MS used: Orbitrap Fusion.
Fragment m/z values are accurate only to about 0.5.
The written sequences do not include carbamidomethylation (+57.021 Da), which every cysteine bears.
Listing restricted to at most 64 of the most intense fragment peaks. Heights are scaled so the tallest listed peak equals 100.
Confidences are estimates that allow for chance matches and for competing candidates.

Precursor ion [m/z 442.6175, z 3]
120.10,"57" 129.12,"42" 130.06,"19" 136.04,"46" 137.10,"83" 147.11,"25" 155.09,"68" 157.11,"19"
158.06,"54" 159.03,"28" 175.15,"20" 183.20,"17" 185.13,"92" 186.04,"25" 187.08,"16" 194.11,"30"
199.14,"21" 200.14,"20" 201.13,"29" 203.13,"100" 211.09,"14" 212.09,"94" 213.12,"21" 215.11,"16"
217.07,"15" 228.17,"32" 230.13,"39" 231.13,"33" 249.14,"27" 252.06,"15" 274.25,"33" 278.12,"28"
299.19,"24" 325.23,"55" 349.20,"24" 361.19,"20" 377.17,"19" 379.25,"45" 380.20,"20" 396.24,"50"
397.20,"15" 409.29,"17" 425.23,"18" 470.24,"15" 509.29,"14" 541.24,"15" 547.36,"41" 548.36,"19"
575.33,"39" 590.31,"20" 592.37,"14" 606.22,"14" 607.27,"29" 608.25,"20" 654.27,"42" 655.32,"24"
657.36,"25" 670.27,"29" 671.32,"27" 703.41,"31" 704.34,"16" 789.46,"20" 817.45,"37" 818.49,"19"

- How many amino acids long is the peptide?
  Number of residues: 12.

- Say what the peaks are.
  212.09 (y2), 185.13 (a2), 137.10 (y1-H2O), 155.09 (y1), 325.23 (y3), 396.24 (y4), 379.25 (b3), 575.33 (b5), 817.45 (b7), 703.41 (b6), 194.11 (y2-H2O), 361.19 (b3-H2O), 818.49 (b7 M+1), 409.29 (b7++), 704.34 (b6 M+1), 397.20 (y4 M+1), 509.29 (y5)

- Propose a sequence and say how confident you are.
  LVR[+10.0083]PVQNLALGK[+8.0142] (prob. 99%)

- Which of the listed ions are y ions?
  y1, y2, y3, y4 and y5.